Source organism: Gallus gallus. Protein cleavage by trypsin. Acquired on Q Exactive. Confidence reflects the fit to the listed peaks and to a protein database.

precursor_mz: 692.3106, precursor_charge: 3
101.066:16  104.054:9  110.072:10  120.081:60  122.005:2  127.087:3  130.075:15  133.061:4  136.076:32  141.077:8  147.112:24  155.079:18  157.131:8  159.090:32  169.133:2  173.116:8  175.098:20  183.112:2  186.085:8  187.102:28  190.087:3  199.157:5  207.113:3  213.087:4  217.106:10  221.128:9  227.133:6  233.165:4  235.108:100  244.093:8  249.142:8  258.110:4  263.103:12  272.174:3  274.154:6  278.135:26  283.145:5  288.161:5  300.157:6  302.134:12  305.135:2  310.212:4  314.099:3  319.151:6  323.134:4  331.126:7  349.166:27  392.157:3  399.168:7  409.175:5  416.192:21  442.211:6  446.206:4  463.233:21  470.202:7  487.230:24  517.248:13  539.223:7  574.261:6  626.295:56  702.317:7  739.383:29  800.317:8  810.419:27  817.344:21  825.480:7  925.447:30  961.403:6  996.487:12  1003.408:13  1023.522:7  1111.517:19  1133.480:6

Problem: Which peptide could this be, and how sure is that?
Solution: {"DFPGFNASQDADALYNAMK": "99%"}

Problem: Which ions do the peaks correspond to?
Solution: [(147.112, "y1+"), (175.098, "y3++"), (463.233, "y4+"), (626.295, "y5+"), (739.383, "y6+"), (810.419, "y7+"), (925.447, "y8+"), (996.487, "y9+"), (1111.517, "y10+"), (263.103, "b2+"), (446.206, "y4-NH3+"), (305.135, "y5-NH3++"), (399.168, "b4-H2O+"), (235.108, "a2+"), (244.093, "internal-QD"), (258.110, "internal-ADA"), (300.157, "internal-DAL"), (331.126, "internal-SQD"), (416.192, "internal-PGFN"), (487.230, "internal-PGFNA"), (574.261, "internal-PGFNAS"), (104.054, "immonium M"), (120.081, "immonium F"), (136.076, "immonium Y")]